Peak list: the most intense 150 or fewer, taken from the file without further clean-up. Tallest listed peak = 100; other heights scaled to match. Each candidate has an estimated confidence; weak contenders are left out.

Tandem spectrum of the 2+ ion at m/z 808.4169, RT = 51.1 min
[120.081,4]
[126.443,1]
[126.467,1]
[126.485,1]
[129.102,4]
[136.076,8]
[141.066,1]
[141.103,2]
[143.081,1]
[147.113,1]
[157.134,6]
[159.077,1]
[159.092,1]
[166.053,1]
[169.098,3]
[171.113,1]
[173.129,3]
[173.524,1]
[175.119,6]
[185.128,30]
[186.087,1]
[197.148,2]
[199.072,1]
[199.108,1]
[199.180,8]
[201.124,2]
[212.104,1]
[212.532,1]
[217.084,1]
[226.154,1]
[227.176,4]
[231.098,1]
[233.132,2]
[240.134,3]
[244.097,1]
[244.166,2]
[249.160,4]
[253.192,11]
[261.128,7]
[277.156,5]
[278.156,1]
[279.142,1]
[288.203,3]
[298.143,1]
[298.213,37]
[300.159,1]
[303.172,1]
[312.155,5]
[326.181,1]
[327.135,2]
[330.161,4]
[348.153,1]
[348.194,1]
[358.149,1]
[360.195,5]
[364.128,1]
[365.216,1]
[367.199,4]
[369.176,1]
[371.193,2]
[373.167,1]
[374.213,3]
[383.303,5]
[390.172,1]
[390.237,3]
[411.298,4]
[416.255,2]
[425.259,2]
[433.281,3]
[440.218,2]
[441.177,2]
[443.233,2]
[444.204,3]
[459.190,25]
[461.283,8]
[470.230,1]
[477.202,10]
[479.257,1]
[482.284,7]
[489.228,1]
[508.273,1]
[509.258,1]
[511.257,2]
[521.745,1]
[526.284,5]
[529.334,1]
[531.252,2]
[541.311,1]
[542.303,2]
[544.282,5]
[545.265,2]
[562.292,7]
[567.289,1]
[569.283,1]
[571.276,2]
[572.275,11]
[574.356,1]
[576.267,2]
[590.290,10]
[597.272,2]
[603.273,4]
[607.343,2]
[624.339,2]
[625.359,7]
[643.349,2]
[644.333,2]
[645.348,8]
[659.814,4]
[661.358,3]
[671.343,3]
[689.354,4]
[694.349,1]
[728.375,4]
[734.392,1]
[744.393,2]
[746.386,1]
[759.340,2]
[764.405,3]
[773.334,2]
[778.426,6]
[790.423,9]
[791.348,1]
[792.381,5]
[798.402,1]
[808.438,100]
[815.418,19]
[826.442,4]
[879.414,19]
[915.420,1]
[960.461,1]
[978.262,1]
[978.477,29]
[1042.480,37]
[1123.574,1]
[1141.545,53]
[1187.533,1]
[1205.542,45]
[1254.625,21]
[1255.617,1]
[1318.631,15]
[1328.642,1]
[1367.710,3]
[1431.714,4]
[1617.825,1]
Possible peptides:
- IAIIYYSM(ox)YGHIR, 99%
Elemental formula: C76H114N18O19S; Precursor error: -2.2 ppm; Matched intensity: 49%; Protein match: Flavodoxin-like domain-containing protein (SMACR_00501, A0A8S8ZX84); Protein's organism: Sordaria macrospora; Measured neutral mass: 1614.819 Da; Order not shown by the fragments: I1-A2
Fragment assignments: y9-CH4SO+ = 1141.55; y9+ = 1205.54; b3+ = 298.21; y8+ = 1042.48; b2+ = 185.13; y8-CH4SO+ = 978.48; y10-CH4SO+ = 1254.63; y7+ = 879.41; y7-CH4SO+ = 815.42; y10+ = 1318.63; y5+ = 645.35; immonium Y = 136.08; y4+ = 482.28; y1+ = 175.12; a2+ = 157.13; a4+ = 383.30; y6+ = 792.38; b4+ = 411.30; y11+ = 1431.71; y9++ = 603.27; y10++ = 659.81; y11-CH4SO+ = 1367.71; y2+ = 288.20; int IIY = 390.24; int IYY = 440.22; y3+ = 425.26; y9-CH4SO++ = 571.28; b11+ = 1328.64; y9-H2O+ = 1187.53; b5+ = 574.36; int YGH = 358.15; y8++ = 521.75

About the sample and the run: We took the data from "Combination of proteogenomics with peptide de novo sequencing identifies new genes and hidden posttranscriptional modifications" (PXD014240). In terms of species, the sample is from Sordaria macrospora. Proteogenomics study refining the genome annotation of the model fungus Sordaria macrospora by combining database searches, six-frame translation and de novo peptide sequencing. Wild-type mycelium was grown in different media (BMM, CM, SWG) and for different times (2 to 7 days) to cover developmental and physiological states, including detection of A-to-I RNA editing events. Sample conditions: strain: R19027 (wild type); genotype: wild type; genome: PRJNA391581; material: mycelium; time: 7 days; medium: BMM liquid medium; method: trypsin digestion, pH 8. Cleavage enzyme: trypsin.